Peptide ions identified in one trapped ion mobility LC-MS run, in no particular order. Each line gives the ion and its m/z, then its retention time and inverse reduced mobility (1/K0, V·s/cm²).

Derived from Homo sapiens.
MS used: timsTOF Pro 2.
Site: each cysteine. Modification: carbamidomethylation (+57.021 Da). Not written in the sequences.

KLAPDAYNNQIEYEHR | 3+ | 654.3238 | 42.5 min | 0.928
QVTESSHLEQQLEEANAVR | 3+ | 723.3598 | 57.4 min | 1.018
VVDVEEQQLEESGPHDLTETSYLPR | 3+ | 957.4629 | 72.9 min | 1.028
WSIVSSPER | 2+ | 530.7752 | 54.8 min | 0.868
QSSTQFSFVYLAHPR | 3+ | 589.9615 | 68.6 min | 0.905
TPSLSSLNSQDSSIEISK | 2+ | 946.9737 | 64.1 min | 1.155
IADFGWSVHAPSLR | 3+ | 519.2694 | 72.7 min | 0.836
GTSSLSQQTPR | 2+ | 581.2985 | 31.5 min | 0.913
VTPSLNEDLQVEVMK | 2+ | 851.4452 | 72.9 min | 1.109
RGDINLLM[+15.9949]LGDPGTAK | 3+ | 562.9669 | 65.9 min | 0.866
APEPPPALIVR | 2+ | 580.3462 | 60.1 min | 0.918
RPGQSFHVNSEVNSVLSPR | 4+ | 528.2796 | 54.9 min | 0.884
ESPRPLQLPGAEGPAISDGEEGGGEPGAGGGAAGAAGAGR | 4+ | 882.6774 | 65.1 min | 1.101
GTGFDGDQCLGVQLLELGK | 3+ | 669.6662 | 90.1 min | 0.952
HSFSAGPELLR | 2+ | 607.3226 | 51.7 min | 0.952
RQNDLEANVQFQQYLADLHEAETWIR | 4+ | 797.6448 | 95.6 min | 1.026
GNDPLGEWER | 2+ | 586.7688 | 58.8 min | 0.913
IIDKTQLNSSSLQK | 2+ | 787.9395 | 41.4 min | 1.085
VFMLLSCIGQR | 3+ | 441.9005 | 82.1 min | 0.788
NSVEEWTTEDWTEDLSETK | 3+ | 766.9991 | 81.6 min | 0.935
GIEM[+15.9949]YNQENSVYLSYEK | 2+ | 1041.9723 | 62.5 min | 1.199
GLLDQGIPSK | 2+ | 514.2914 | 57.8 min | 0.873
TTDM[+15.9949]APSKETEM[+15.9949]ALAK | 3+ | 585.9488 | 33.7 min | 0.908
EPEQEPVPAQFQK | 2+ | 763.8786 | 49.9 min | 1.026
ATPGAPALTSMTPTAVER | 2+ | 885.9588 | 65.5 min | 1.131
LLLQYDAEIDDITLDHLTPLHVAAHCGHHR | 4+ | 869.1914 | 81.1 min | 1.088
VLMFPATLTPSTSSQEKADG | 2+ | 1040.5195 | 78.5 min | 1.231
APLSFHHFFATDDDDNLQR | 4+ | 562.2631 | 65.7 min | 0.908
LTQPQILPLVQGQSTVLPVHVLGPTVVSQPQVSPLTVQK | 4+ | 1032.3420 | 99.5 min | 1.186
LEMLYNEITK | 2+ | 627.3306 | 67.1 min | 0.965
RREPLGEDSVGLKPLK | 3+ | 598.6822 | 43.3 min | 0.921
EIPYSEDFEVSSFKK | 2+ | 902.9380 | 67.4 min | 1.172
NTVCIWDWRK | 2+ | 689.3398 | 53.0 min | 1.007
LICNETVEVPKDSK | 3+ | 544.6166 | 44.5 min | 0.878
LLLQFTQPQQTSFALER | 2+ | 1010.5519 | 85.6 min | 1.211
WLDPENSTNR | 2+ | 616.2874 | 46.3 min | 0.931
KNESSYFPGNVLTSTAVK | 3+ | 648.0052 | 65.3 min | 0.883
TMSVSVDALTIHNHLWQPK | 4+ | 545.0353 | 73.1 min | 0.874
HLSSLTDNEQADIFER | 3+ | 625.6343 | 60.7 min | 0.869